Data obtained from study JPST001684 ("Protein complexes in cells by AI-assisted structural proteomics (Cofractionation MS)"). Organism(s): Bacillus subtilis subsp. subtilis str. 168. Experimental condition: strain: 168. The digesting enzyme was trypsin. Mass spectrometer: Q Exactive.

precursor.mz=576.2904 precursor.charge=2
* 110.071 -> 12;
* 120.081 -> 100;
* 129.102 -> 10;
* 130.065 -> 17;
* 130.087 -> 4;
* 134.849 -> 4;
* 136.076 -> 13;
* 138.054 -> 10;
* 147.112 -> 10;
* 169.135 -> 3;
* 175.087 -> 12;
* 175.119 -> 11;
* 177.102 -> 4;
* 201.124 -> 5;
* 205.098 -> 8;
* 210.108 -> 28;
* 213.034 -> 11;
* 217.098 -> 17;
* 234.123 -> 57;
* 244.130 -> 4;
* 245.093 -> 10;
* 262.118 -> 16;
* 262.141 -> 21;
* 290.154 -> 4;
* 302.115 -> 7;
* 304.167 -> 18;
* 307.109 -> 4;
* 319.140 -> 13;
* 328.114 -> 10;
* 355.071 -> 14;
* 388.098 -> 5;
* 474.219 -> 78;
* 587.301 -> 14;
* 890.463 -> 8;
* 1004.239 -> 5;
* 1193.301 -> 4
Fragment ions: 120.08 [F immonium], 129.10 [y1-H2O], 130.09 [y1-NH3], 147.11 [y1], 177.10 [FG-CO internal], 205.10 [FG internal], 234.12 [a2], 244.13 [y2-H2O], 245.09 [b2-NH3], 262.12 [b2], 262.14 [y2], 302.12 [b3-NH3], 304.17 [GFV internal], 319.14 [b3], 328.11 [PDD internal], 474.22 [y4], 587.30 [y5], 890.46 [y8]
Peptide: NFGFVIPDDK 0.99
PTMs: none
Molecular formula: C54H78N12O16
Theoretical neutral mass: 1150.5659 Da
Error: +0.3 ppm
Matched intensity: 69%
Bonds covered: 6 of 9
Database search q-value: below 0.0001
From protein: Ribonuclease R (rnr, O32231)
Position in protein: 149-158
Protein's organism: Bacillus subtilis
Precursor neutral mass: 1150.566 Da
Residues the ladder does not order: N1-F2, F4-V5, P7-D8